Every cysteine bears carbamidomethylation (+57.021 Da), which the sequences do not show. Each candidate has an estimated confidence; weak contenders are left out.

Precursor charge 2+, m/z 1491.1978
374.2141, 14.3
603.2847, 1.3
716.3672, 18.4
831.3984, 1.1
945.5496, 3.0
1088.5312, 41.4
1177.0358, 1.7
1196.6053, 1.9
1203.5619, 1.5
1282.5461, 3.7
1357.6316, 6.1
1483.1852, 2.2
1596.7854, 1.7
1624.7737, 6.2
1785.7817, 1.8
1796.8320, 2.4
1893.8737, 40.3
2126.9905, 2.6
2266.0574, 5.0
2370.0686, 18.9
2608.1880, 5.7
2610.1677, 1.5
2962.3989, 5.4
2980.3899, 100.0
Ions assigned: y4 at 374.2141 | y7 at 603.2847 | y8 at 716.3672 | y9 at 831.3984 | y12 at 1088.5312 | y13 at 1203.5619 | y15 at 1357.6316 | y23 at 2126.9905 | y25 at 2370.0686 | b12 at 1196.6053 | b16 at 1624.7737 | b19 at 1893.8737 | b27 at 2608.1880 | y25-NH3^2 at 1177.0358 | a16 at 1596.7854
Best match: LQAALDNEAGGRPAMEPGN[+0.9840]GSLDLGGDAAGR [strong, 90%]
Modified residues: deamidation on N19
Formula: C121H197N39O47S
Theoretical neutral mass: 2980.3945 Da
Precursor error: -4.5 ppm
Backbone bonds with an ion: 10 of 30
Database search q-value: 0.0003
Neutral mass: 2980.381 Da
Stretches of unproven order: L1-D6, N7-E8, A9-R12, P13-E16, P17-G18, G20-L22, G25-D27, A28-R31

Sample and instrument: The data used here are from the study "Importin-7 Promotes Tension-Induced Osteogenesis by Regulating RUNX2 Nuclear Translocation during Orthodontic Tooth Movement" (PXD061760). The sample material stems from Rattus norvegicus. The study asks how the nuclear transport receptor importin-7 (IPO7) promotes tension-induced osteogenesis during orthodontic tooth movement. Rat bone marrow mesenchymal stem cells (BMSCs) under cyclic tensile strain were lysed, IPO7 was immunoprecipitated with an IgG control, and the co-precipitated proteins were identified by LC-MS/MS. Sample conditions: material: bone marrow mesenchymal stem cells (lysate); pull-down: anti-IPO7 antibody; extract: immunoprecipitate. The peptides come from proteins digested with trypsin. MS/MS acquired on Q Exactive. Fragment m/z values are singly charged equivalents where a charge could be assigned, and as recorded otherwise.